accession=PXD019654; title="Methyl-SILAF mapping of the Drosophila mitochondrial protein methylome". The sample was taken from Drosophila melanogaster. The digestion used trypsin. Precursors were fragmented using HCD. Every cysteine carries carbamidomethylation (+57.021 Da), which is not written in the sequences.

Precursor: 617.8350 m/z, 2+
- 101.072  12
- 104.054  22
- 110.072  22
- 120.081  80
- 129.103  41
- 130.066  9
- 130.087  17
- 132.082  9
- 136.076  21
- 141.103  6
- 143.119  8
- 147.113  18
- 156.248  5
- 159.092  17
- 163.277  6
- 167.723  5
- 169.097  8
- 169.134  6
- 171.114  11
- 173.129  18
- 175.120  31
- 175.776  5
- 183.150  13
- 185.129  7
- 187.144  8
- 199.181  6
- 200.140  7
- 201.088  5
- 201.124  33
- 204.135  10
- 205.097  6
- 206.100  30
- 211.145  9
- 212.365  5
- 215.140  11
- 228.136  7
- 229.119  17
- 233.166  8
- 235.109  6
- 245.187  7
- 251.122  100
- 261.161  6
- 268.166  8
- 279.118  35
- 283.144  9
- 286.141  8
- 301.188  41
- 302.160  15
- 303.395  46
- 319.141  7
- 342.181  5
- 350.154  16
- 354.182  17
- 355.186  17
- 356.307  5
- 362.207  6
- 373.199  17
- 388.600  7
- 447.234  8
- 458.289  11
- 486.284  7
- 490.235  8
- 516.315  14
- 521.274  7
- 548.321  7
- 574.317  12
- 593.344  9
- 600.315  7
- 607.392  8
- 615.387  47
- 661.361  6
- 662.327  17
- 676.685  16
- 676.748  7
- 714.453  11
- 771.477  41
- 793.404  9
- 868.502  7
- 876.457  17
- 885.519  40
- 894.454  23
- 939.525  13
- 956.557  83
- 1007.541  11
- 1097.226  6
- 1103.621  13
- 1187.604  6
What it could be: {"MFANGVVELVR": "secure"}
Molecular formula: C55H91N15O15S
Matched intensity: 40%
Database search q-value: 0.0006
Specificity: one end was not made by the enzyme
Order not shown by the fragments: E8-V10
Peak assignments: y1 (175.120), y4 (516.315), y5 (615.387), y6 (714.453), y7 (771.477), y8 (885.519), y9 (956.557), y10 (1103.621), b2 (279.118), b3 (350.154), y8-17 (868.502), y9-17 (939.525), a2 (251.122), internal ANGV (342.181), Imm-M (104.054), Imm-F (120.081)